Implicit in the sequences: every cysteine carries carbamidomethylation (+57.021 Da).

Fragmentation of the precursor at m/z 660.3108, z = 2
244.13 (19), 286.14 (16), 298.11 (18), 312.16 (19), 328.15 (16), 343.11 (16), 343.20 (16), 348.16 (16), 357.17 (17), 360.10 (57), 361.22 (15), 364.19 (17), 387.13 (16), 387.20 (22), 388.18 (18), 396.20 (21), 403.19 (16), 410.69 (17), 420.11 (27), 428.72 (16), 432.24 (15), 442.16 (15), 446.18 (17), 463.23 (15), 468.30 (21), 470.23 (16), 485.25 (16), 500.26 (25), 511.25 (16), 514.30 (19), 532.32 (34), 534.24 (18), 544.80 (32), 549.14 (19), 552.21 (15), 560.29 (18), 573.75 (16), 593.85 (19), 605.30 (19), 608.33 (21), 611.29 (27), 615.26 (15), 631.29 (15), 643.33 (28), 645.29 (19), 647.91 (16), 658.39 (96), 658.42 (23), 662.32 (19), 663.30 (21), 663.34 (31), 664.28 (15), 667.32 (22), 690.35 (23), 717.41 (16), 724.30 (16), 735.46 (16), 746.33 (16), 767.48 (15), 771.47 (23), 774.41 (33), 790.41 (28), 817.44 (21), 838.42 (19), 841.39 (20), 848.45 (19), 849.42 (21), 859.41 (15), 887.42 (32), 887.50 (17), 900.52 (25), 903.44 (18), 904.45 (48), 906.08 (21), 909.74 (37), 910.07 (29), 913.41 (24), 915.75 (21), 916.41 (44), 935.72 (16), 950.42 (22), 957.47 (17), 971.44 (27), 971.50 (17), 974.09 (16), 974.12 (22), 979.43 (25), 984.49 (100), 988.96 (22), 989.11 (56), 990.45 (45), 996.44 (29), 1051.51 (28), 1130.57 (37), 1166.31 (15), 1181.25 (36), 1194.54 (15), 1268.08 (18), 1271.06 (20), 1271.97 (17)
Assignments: 658.39 y5 | 771.47 y6 | 900.52 y7 | 1130.57 y9 | 420.11 b3 | 549.14 b4
Top candidate: (+42.01)-M(+15.99)DDELLELQR [90%]
Theoretical neutral mass: 1318.6075 Da; Mass error: -0.3 ppm; Share of listed intensity explained: 10%; Cleavages seen: 4 of 9; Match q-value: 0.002

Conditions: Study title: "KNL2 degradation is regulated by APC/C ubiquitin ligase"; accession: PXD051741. Sample from Arabidopsis thaliana. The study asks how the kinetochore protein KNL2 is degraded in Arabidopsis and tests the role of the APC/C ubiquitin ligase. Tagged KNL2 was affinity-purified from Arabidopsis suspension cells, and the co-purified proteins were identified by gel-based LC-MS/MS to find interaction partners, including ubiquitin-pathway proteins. Sample conditions: extract: IgG bead affinity purification, in-gel tryptic digest. The enzyme used for digestion was trypsin. MS used: maXis.